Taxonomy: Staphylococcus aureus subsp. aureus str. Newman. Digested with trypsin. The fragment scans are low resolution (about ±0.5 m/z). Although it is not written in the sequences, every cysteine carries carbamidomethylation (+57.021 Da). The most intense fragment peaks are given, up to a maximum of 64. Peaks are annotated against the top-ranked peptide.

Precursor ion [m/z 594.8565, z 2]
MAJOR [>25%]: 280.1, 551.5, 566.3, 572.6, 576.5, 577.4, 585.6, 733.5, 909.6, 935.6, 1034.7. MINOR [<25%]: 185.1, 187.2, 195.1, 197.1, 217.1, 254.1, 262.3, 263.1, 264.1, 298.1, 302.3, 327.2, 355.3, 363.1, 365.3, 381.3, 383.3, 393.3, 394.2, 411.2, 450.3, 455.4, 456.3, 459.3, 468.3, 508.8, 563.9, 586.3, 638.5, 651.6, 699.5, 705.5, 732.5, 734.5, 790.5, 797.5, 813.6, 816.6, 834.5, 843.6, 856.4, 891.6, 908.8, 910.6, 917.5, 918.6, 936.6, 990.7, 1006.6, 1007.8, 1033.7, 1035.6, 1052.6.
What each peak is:
| m/z | ion |
|---|---|
| 254.1 | y2 +VK(+8.01) |
| 355.3 | y3 +T |
| 456.3 | y4 +T |
| 699.5 | y6 +NE |
| 909.6 | y8 +PI |
| 455.4 | y8 2+ |
| 280.1 | b2 +IR(+10.01) |
| 733.5 | b6 |
| 834.5 | b7 +T |
| 935.6 | b8 +T |
| 1034.7 | b9 +V |
| 891.6 | y8-H2O |
| 262.3 | b2-H2O |
| 263.1 | b2-NH3 |
| 816.6 | b7-H2O |
| 917.5 | b8-H2O |
| 705.5 | a6 |
| 585.6 | precursor-H2O 2+ |
| 734.5 | b6 M+1 |
| 910.6 | y8 M+1 |
| 936.6 | b8 M+1 |
| 1035.6 | b9 M+1 |
Assignment: IR(+10.01)PINETTVK(+8.01) - 99%
Precursor mass error: -0.7 ppm
Share of listed intensity explained: 42%
Bond coverage: 6 of 9
Protein's organism: Staphylococcus aureus
Measured neutral mass: 1187.698 Da
Order taken from the database: I1-R2, P3-I4, N5-E6